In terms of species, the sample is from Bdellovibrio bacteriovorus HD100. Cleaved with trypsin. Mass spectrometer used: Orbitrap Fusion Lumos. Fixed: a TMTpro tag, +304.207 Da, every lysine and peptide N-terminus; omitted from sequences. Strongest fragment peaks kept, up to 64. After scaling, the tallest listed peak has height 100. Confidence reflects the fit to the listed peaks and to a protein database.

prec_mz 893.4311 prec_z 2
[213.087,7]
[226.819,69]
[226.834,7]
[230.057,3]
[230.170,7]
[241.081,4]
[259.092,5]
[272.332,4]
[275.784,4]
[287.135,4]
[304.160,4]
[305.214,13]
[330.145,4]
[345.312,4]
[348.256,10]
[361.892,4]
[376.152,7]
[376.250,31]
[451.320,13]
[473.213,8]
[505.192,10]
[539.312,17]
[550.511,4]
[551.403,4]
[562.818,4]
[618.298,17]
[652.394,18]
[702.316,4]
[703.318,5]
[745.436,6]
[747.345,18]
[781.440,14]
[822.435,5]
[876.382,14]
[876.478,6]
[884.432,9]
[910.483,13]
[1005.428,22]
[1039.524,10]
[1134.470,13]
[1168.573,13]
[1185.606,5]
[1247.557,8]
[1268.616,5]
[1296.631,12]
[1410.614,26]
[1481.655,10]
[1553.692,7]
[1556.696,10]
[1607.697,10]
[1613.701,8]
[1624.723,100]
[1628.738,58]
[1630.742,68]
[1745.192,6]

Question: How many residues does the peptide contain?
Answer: Its length is 11 residues.

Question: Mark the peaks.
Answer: 287.135: y2-NH3+ | 304.160: y2+ | 305.214: cleaved tag | 348.256: a1+ | 376.250: b1+ | 473.213: y3-NH3+ | 539.312: b2+ | 618.298: y4+ | 652.394: b3+ | 747.345: y5+ | 781.440: b4+ | 876.382: y6+ | 884.432: p-H2O++ | 910.483: b5+ | 1005.428: y7+ | 1039.524: b6+ | 1134.470: y8+ | 1168.573: b7+ | 1247.557: y9+ | 1296.631: b8+ | 1410.614: y10+

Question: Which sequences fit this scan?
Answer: AYLEEEEQWER
Estimated confidence: secure

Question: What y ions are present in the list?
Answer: y2, y4, y5, y6, y7, y8, y9 and y10.

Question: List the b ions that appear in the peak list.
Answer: b1, b2, b3, b4, b5, b6, b7 and b8.